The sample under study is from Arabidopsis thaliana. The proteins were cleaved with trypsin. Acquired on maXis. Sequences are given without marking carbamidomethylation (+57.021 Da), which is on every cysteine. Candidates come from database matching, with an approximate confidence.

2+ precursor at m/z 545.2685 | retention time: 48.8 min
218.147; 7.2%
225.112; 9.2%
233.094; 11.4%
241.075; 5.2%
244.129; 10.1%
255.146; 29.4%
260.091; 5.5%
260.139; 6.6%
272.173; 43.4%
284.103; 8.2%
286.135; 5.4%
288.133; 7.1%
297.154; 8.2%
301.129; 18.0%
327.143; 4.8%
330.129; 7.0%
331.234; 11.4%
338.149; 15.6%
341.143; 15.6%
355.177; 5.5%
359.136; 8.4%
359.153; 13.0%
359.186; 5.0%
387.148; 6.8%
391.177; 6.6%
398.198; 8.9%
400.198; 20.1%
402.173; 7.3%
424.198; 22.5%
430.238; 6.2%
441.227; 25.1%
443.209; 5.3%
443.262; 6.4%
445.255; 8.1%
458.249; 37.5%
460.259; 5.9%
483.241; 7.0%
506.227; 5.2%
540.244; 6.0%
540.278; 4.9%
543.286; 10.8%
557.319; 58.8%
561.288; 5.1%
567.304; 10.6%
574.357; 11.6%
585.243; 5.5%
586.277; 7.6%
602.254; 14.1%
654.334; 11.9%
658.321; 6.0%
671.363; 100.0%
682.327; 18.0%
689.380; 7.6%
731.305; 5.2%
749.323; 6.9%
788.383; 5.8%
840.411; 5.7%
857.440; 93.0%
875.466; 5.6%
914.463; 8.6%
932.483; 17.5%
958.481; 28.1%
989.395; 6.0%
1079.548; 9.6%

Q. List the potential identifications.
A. {"MTWNVWPR": 0.99}

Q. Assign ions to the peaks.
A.
| m/z | ion |
|---|---|
| 272.17 | y2 |
| 458.25 | y3 |
| 557.32 | y4 |
| 671.36 | y5 |
| 857.44 | y6 |
| 958.48 | y7 |
| 233.09 | b2 |
| 255.15 | y2-NH3 |
| 441.23 | y3-NH3 |
| 654.33 | y5-NH3 |
| 840.41 | y6-NH3 |
| 391.18 | a3 |
| 260.14 | int(TW-CO) |
| 288.13 | int(TW) |
| 301.13 | int(WN) |
| 400.20 | int(WNV) |
| 402.17 | int(TWN) |
| 586.28 | int(WNVW) |
Further peaks fit a co-eluting peptide: ILAEEFGWDKDLAK (3+, m/z 545.62): y2 218.15, y3 331.23, y5 574.36, y6 689.38, y7 875.47, y8 932.48, y9 1079.55